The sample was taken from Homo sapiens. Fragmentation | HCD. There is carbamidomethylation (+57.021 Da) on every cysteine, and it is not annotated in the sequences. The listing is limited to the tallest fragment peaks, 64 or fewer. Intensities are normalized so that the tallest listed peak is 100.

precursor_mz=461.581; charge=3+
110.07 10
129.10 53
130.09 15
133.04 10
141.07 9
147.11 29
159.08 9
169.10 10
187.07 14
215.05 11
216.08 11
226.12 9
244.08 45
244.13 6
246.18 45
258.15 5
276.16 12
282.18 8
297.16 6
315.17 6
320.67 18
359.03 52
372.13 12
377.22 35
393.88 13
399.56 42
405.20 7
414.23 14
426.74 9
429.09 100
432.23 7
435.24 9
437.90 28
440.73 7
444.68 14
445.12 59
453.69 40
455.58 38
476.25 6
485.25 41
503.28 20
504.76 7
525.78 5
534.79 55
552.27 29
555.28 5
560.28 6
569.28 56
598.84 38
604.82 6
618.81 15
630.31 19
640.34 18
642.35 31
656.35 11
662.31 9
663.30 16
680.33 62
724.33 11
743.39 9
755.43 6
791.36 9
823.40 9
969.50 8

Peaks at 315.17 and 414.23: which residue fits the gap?
The residue mass of valine (V) is 99.07, which matches the gap of 99.06.

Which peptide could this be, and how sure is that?
ADKVSELHQEVK - confident

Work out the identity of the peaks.
110.07 [immonium H], 129.10 [y(1)-18], 130.09 [y(1)-17], 147.11 [y(1)], 159.08 [a(2)], 187.07 [b(2)], 244.13 [int(DK)], 246.18 [y(2)], 297.16 [b(3)-18], 315.17 [b(3)], 320.67 [y(5)^2], 377.22 [y(6)^2], 399.56 [y(10)^3], 414.23 [b(4)], 437.90 [y(11)^3], 440.73 [b(8)^2], 455.58 [prec-18^3], 476.25 [y(8)-18^2], 485.25 [y(8)^2], 503.28 [y(4)], 504.76 [b(9)^2], 525.78 [y(9)-18^2], 534.79 [y(9)^2], 560.28 [b(10)-18^2], 569.28 [b(10)^2], 598.84 [y(10)^2], 618.81 [b(11)^2], 630.31 [b(6)], 640.34 [y(5)], 656.35 [y(11)^2], 743.39 [b(7)], 969.50 [y(8)]